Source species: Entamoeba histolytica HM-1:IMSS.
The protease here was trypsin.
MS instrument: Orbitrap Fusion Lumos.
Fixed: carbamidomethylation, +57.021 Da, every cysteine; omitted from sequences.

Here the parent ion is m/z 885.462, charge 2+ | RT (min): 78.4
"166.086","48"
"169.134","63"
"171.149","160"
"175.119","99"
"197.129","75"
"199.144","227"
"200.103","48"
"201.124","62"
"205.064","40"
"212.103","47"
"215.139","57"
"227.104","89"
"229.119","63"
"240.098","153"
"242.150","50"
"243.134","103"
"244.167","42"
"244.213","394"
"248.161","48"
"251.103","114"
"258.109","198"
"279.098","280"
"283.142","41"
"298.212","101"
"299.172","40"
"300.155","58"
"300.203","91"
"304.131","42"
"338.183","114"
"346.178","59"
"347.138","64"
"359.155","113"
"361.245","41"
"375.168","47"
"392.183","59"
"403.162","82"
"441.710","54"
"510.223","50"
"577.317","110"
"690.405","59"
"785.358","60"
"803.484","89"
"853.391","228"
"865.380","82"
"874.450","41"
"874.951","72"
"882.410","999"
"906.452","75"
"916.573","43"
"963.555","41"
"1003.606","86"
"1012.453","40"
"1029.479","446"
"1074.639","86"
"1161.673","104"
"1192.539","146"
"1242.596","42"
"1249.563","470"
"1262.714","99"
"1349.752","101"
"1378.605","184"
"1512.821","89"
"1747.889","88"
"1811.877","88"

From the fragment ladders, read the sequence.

Charge 2+ and m/z 885.462 put the neutral mass of the precursor at 1768.909 Da.

y series, C-terminal residue first, counted from water plus a proton (19.018):
y2 248.161: +229.143 = a gap (could be K + T, in either order)
y3 361.245: +113.084 = L/I
y5 577.317: +216.072 = a gap (could be D + T, or E + S, in either order)
y6 690.405: +113.088 = L/I
y7 803.484: +113.079 = L/I
y8 916.573: +113.089 = L/I
y9 1003.606: +87.033 = S
y10 1074.639: +71.033 = A
y11 1161.673: +87.034 = S
y12 1262.714: +101.041 = T
y13 1349.752: +87.038 = S
y14 1512.821: +163.069 = Y
Gap between the last y ion and the whole peptide (MH+): 257.10 = a gap (could be C(+57.02) + P, or E + Q, in either order)

The steps fix <gap 257.10>YSTSASLLL<gap 216.072>L<gap 229.143>, where a mass stands for residues that they leave open. Read L as L or I.

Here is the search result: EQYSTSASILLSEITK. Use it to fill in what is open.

257.10 = EQ (calculated 257.101)
216.072 = SE (calculated 216.075)
229.143 = TK (calculated 229.143)
The peptide's calculated mass is 1768.909 Da.

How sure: firm, 99%
Ions assigned: 240.098 is b2-H2O | 248.161 is y2 | 258.109 is b2 | 361.245 is y3 | 403.162 is b3-H2O | 577.317 is y5 | 690.405 is y6 | 803.484 is y7 | 916.573 is y8 | 1003.606 is y9 | 1074.639 is y10 | 1161.673 is y11 | 1262.714 is y12 | 1349.752 is y13 | 1512.821 is y14
Probably co-isolated: YDLEGYFPGFNEYR (2+), giving 175.119 is y1 | 279.098 is b2 | 338.183 is y2 | 392.183 is b3 | 785.358 is y6 | 882.410 is y7 | 1029.479 is y8 | 1192.539 is y9 | 1249.563 is y10 | 1378.605 is y11